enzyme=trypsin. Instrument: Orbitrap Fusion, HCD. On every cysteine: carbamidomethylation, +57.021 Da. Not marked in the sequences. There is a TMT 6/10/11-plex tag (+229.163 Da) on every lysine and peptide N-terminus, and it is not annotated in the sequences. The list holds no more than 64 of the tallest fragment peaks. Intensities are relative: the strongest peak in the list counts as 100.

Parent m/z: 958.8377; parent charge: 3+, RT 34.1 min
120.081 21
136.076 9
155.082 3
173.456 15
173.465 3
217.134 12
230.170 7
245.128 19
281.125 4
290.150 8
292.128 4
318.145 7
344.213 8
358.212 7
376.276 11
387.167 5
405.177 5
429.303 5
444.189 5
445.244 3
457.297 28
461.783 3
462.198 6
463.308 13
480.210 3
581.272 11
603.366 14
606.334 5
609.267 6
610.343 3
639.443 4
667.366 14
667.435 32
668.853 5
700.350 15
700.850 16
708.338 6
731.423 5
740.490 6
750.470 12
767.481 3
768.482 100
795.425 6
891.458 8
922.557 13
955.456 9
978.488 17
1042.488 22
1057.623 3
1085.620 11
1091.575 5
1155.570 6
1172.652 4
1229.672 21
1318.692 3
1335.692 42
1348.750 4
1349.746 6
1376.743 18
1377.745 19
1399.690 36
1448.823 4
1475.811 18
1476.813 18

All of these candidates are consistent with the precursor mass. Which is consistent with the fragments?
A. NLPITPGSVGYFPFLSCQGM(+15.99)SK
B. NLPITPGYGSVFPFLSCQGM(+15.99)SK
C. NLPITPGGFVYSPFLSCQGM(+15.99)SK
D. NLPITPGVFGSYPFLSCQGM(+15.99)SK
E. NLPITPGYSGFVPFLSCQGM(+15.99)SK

Candidate E, NLPITPGYSGFVPFLSCQGM(+15.99)SK. Matches among the b and y ions: 16 for A, 18 for B, 16 for C, 16 for D and 20 for E.

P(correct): 0.99
Identified fragments: 120.081 is F immonium, 136.076 is Y immonium, 155.082 is int PG, 217.134 is int PF-28, 230.170 is cleaved tag, 245.128 is int PF, 292.128 is int SGF, 318.145 is int PGY, 344.213 is b1, 358.212 is int PFL, 376.276 is y1, 405.177 is int PGYS, 429.303 is a2, 445.244 is int PFLS, 457.297 is b2, 462.198 is int PGYSG, 463.308 is y2, 603.366 is y4-64, 609.267 is int PGYSGF, 610.343 is y3, 639.443 is a4, 667.366 is y4, 667.435 is b4, 700.350 is y10(2+), 700.850 is y10(2+) M+1, 731.423 is y5-64, 740.490 is a5, 750.470 is b5-18, 768.482 is b5, 795.425 is y5, 891.458 is y6-64, 922.557 is b7, 955.456 is y6, 978.488 is y7-64, 1042.488 is y7, 1057.623 is a8, 1085.620 is b8, 1091.575 is y8-64, 1155.570 is y8, 1172.652 is b9, 1229.672 is b10, 1335.692 is y10-64, 1348.750 is a11, 1349.746 is a11 M+1, 1376.743 is b11, 1377.745 is b11 M+1, 1399.690 is y10, 1475.811 is b12, 1476.813 is b12 M+1